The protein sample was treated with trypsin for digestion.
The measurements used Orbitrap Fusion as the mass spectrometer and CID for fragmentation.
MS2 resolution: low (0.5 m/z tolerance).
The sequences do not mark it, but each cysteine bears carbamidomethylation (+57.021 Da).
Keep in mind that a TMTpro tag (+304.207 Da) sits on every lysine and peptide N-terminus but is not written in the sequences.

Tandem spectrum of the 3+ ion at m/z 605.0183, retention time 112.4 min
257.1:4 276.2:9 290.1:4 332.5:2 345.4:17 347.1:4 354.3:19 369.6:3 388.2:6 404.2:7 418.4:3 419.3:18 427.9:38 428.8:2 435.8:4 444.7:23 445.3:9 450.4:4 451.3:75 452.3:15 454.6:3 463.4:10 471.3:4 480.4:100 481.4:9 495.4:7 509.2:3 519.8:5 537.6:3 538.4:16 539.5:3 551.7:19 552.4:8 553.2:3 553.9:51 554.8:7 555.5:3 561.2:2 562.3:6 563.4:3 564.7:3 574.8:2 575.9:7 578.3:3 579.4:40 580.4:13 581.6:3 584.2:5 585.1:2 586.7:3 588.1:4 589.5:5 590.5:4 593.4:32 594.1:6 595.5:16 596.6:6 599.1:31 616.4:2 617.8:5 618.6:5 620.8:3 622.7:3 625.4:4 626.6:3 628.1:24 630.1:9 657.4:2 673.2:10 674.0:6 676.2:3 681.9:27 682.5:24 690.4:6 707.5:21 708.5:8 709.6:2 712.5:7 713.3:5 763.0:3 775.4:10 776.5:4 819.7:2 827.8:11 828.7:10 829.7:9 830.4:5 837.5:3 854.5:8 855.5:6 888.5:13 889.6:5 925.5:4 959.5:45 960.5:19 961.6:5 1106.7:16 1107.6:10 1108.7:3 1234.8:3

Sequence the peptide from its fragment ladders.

A precursor at m/z 605.0183 with charge 3+ means a neutral mass of 1812.033 Da.

Starting from water plus a proton (19.018), the y series reads from the C-terminus:
y1 451.3: +432.3 = K(+304.21)
y2 579.4: +128.1 = Q
y3 707.5: +128.1 = Q
y4 854.5: +147.0 = F
y5 925.5: +71.0 = A
The gap from the last y ion to the whole peptide (MH+) is 887.5, which corresponds to unidentified residues

b ladder as read from the N-terminus, with a proton (1.007) as the base:
b1 418.4: +417.4 = L/I with the terminal +304.21
b(n) 775.4: +357.0 = unidentified residues
b(n) 888.5: +113.1 = L/I
b(n) 959.5: +71.0 = A
b(n) 1106.7: +147.2 = F
b(n) 1234.8: +128.1 = Q
Beyond the last b ion, up to the whole peptide (MH+, less water): 560.2 = maybe K(+304.21) + Q; order not shown

Putting the steps together: L{357.0}LAFQQK. This is not a full sequence. L stands for leucine or isoleucine, which have the same mass.

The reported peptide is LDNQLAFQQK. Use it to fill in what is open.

357.0 Da is DNQ, whose residues add up to 357.128.
Whole peptide: calculated 1812.039 Da, measured 1812.033.

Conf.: 0.99
Annotation: y3++ (354.3), b1+ (418.4), y4++ (427.9), b5++ (444.7), y1+ (451.3), y1+ isotope (452.3), y5++ (463.4), b6++ (480.4), y6++ (519.8), b7++ (553.9), y2+ (579.4), y2+ isotope (580.4), precursor-H2O+++ (599.1), b8++ (617.8), b9++ (681.9), y3+ (707.5), y3+ isotope (708.5), b4+ (775.4), b4+ isotope (776.5), y4-NH3+ (837.5), y4+ (854.5), b5+ (888.5), b5+ isotope (889.6), y5+ (925.5), b6+ (959.5), b6+ isotope (960.5), b7+ (1106.7), b7+ isotope (1107.6), b8+ (1234.8)